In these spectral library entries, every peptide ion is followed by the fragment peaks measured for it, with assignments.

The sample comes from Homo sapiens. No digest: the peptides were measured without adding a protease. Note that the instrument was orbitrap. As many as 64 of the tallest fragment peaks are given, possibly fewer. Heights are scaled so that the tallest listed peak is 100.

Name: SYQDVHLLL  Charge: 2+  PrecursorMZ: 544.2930
(84.045;6) "imm(Q-NH3)"
(84.081;4)
(86.097;41) "imm(L/I)"
(87.055;1)
(101.071;11) "imm(Q)"
(110.071;7) "imm(H)"
(120.081;10)
(129.102;3)
(132.102;7) "y1"
(136.076;21) "imm(Y)"
(145.192;1)
(166.086;9)
(169.134;6)
(178.086;4)
(197.128;4)
(207.113;8)
(219.790;3)
(223.108;100) "a2"
(235.107;11)
(237.135;3) "int VH"
(244.093;2) "int QD"
(245.185;3) "y2"
(251.103;7) "b2"
(251.150;6) "int HL"
(268.164;4)
(292.123;1)
(330.179;1)
(346.222;1)
(348.191;2)
(350.218;5) "int VHL"
(352.160;9) "int DVH"
(364.232;2) "int HLL"
(365.659;2) "b6++"
(385.322;1)
(402.199;2)
(403.229;2)
(431.226;2)
(445.243;2)
(452.224;1)
(462.205;2)
(463.192;12)
(463.295;2)
(465.246;10) "int DVHL"
(480.217;6) "int QDVH"
(494.188;1) "b4"
(495.328;7) "y4"
(516.312;2)
(548.283;2)
(565.311;4)
(575.281;2)
(576.281;9)
(577.275;2)
(578.326;4)
(593.302;16)
(600.094;1)
(689.362;8)
(706.384;10)
(709.423;2) "y6"
(730.308;6) "b6"
(808.360;6)
(819.470;5) "y7-H2O"
(820.456;8) "y7-NH3"
(837.477;3) "y7"
(843.395;8) "b7"
Probability correct: 0.99

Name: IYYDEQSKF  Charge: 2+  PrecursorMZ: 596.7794
(84.044;9) "imm(E-H2O)"
(84.081;16) "imm(K-NH3)"
(86.097;81) "imm(L/I)"
(101.071;7) "imm(Q)"
(102.055;5) "imm(E)"
(104.053;14)
(110.072;13)
(119.049;2)
(120.081;18) "imm(F)"
(129.065;2)
(129.102;32)
(136.076;100) "imm(Y)"
(160.079;11)
(165.054;9)
(166.086;5) "y1"
(182.081;17)
(199.071;2)
(205.100;8)
(216.134;6) "int SK"
(217.082;2)
(219.722;5)
(223.108;4)
(233.096;3)
(240.101;9)
(249.160;56) "a2"
(251.103;2) "int YD-CO"
(258.108;2) "int EQ"
(277.154;12) "b2"
(279.097;2) "int YD"
(286.106;2)
(292.130;5)
(294.181;7) "y2"
(299.138;5)
(345.141;3) "int EQS"
(357.071;2)
(373.135;2) "int DEQ"
(381.214;7) "y3"
(397.146;2)
(408.142;4) "int YDE"
(442.161;3) "int YYD"
(460.165;2) "int DEQS"
(468.186;5)
(485.204;4)
(509.269;2) "y4"
(536.194;3) "int YDEQ"
(620.299;3) "y5-H2O"
(623.230;3)
(638.315;7) "y5"
(647.281;2)
(701.354;2)
(751.324;3)
(753.340;11) "y6"
(819.405;2)
(830.390;8)
(847.394;8)
(898.390;3) "y7-H2O"
(916.405;37) "y7"
(959.447;21)
(982.462;7)
(983.483;2)
(1010.451;4) "b8-NH3"
(1060.489;13)
(1061.479;8)
(1079.473;22) "y8"
Probability correct: 0.99

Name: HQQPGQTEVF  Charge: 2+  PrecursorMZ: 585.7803
(84.045;1) "imm(E-H2O)"
(86.097;2)
(102.055;4) "imm(E)"
(110.071;2) "imm(H)"
(120.081;5) "imm(F)"
(129.102;1)
(136.075;2)
(166.086;5) "y1"
(229.119;2)
(231.097;2)
(265.155;4) "y2"
(266.125;2) "b2"
(283.142;2) "int QPG"
(366.179;2)
(376.171;5) "b3-H2O"
(394.183;6) "b3"
(462.246;2)
(511.781;6)
(576.302;2)
(591.339;1)
(676.318;5) "b6"
(759.349;10) "b7-H2O"
(777.379;6)
(888.387;3)
(906.408;14) "b8"
(1013.493;3)
(1052.514;6)
(1070.536;25)
(1110.558;2)
(1152.589;10)
(1169.609;100)
Probability correct: 0.99

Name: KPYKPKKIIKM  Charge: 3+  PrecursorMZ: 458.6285
(104.053;11) "imm(M)"
(110.071;16)
(129.102;100)
(131.070;10)
(133.032;7)
(136.075;38) "imm(Y)"
(150.058;16) "y1"
(165.054;9)
(171.076;8)
(182.081;19)
(187.022;11)
(187.976;10)
(191.971;15)
(204.049;83)
(205.987;27)
(219.123;31)
(226.154;11) "b2"
(229.119;6)
(233.128;19)
(237.133;7)
(240.098;4)
(243.157;8)
(247.998;47)
(254.160;5)
(261.124;13) "y2-NH3"
(278.153;16) "y2"
(292.165;8)
(297.119;5)
(324.043;4)
(342.052;19)
(344.676;4)
(345.082;6)
(345.186;5)
(354.250;4) "int KPK"
(373.183;33)
(389.219;9) "b3"
(398.251;8)
(442.204;17)
(467.333;4) "int PKKI"
(484.815;6) "y8-NH3++"
(493.331;4) "y8++"
(523.261;4)
(580.419;16) "int PKKII"
(617.278;4)
(621.919;4)
(632.414;4) "y5"
(639.356;13)
(649.089;14)
(660.310;5)
(669.345;14)
(682.401;9)
(708.513;16) "int PKKIIK"
(710.391;15)
(752.383;9)
(855.546;5)
(857.564;26) "y7"
(968.628;19) "y8-NH3"
(985.654;7) "y8"
(1037.436;5)
(1096.729;29) "b9"
(1200.488;8)
(1245.773;67) "y10"
(1356.852;15)
(1373.870;49) "precursor"
Probability correct: 0.99

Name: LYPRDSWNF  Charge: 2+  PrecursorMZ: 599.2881
(86.096;30) "imm(L/I)"
(87.056;2) "imm(N)"
(91.055;1)
(119.049;1)
(120.081;46) "imm(F)"
(123.268;1)
(125.911;1)
(129.102;1)
(130.065;8)
(136.076;80) "imm(Y)"
(145.340;2)
(159.091;4) "imm(W)"
(165.054;4)
(166.086;13) "y1"
(182.081;10)
(218.347;1)
(218.370;8)
(221.091;2)
(223.107;4)
(233.164;1)
(246.077;3)
(249.159;54) "a2"
(254.159;2) "int PR"
(263.101;6) "y2-NH3"
(269.112;2)
(274.102;1)
(277.154;6) "b2"
(280.130;3) "y2"
(307.654;1)
(321.652;1)
(366.130;1)
(368.138;1)
(379.164;4)
(430.205;1)
(517.700;2)
(642.300;4) "int PRDSW"
(728.341;2)
(732.365;2) "b6"
(756.342;14) "int PRDSWN"
(757.326;25)
(774.347;5)
(824.363;2) "y6"
(828.309;2)
(834.417;2)
(835.405;2)
(890.444;11) "a7"
(903.407;2) "y7-H2O"
(904.401;11) "y7-NH3"
(905.392;5)
(918.443;9) "b7"
(920.386;2)
(921.418;100) "y7"
(1032.478;6) "b8"
(1033.484;15)
Probability correct: 0.99